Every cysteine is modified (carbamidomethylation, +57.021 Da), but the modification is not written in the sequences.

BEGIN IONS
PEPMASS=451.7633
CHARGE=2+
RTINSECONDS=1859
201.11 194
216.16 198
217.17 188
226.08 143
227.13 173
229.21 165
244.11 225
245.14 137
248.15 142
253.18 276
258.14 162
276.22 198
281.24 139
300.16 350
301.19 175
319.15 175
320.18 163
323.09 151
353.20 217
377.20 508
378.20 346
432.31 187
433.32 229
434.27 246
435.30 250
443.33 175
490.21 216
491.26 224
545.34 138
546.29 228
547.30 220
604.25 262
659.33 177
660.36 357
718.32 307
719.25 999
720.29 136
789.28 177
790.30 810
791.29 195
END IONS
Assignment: LADIITEK, probability 0.99
Theoretical neutral mass: 901.5120 Da | Backbone bonds with an ion: 6 of 7 | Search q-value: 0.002 | From protein: Uric acid degradation bifunctional protein PucL (pucL, O32141) | Residues: 159-166 | Organism: Bacillus subtilis | Precursor neutral mass: 901.512 Da | Order not fixed by the main ion series: E7-K8
Peaks accounted for:
258.14,y2-H2O
276.22,y2
300.16,b3
377.20,y3
490.21,y4
718.32,y6
789.28,y7

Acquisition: The sample analysed here came from Bacillus subtilis subsp. subtilis NCIB 3610 = ATCC 6051 = DSM 10. Sample details: strain: NCIB 3610; material: pellicle biofilm cells; time: 32 h. Protein cleavage by trypsin. Fragmentation | HCD. Expect fragment mass errors of up to 0.5 m/z.